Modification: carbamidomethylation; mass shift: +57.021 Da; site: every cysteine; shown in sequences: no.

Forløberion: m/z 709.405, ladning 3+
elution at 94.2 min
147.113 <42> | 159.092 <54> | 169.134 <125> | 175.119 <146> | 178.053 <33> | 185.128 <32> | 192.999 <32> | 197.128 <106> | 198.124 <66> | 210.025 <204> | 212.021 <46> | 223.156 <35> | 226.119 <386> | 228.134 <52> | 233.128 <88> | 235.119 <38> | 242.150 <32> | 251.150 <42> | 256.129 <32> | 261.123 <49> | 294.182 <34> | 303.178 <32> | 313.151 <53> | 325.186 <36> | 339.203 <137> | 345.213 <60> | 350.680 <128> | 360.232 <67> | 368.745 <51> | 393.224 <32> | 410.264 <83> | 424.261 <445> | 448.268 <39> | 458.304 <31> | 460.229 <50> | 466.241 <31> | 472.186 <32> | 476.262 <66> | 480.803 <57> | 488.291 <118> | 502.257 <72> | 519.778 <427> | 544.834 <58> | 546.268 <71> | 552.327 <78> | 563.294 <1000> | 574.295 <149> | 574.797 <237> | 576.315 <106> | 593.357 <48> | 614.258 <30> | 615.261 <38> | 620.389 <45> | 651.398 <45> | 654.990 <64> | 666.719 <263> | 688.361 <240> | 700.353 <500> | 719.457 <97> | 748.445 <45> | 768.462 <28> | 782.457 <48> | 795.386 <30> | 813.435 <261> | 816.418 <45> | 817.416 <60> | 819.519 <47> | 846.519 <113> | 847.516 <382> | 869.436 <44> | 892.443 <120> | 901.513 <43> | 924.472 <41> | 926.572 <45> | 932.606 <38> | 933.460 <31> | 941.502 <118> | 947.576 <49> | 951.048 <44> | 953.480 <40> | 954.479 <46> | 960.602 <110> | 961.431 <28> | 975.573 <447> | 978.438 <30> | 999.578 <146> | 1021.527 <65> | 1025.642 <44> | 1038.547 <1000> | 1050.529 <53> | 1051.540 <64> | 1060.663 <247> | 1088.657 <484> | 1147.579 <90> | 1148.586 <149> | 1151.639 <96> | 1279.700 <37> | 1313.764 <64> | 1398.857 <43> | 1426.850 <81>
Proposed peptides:
* GAPVARPVVQLPQLHPYQR: 99%
PTMs: none
Molecular formula: C97H156N30O24
Cleavages seen: 15 of 18
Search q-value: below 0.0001
Taxon: Leishmania tarentolae
Neutral mass: 2125.193 Da
Order taken from the database: G1-A2, A5-R6, P7-V8
Peak assignments: PV-CO internal = 169.134, y1 = 175.119, PV internal = 197.128, a3 = 198.124, LH-CO internal = 223.156, b3 = 226.119, VQ internal = 228.134, HP internal = 235.119, QL internal = 242.150, LH internal = 251.150, y2 = 303.178, b4 = 325.186, QLP internal = 339.203, y5²⁺ = 350.680, b9²⁺ = 424.261, y3 = 466.241, PQLH internal = 476.262, b10²⁺ = 488.291, y8²⁺ = 519.778, b11²⁺ = 544.834, y4-NH3 = 546.268, b6 = 552.327, y4 = 563.294, y9²⁺ = 576.315, b12²⁺ = 593.357, PVARPV internal = 620.389, y17³⁺ = 666.719, y5 = 700.353, b8 = 748.445, b15²⁺ = 782.457, y6 = 813.435, a9 = 819.519, b9 = 847.516, y15²⁺ = 901.513, y7-NH3 = 924.472, y7 = 941.502, a10 = 947.576, y16²⁺ = 951.048, b10 = 975.573, y17²⁺ = 999.578, y8-NH3 = 1021.527, y8 = 1038.547, a11 = 1060.663, b11 = 1088.657, y9 = 1151.639, y10 = 1279.700, b13 = 1313.764, a14 = 1398.857, b14 = 1426.850
Probably co-isolated: YPQSWDTVPPHQPSRSEI (3+), giving b2 = 261.123, y6 = 688.361, y7 = 816.418, y8 = 953.480, y9 = 1050.529, y10 = 1147.579

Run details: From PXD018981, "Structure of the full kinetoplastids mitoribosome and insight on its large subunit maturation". The study covers Leishmania tarentolae and Trypanosoma cruzi cruzi. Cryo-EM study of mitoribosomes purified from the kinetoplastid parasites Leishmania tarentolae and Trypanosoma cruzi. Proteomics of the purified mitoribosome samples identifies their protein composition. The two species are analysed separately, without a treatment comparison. For digestion, trypsin was used. Instrument: Q Exactive, HCD.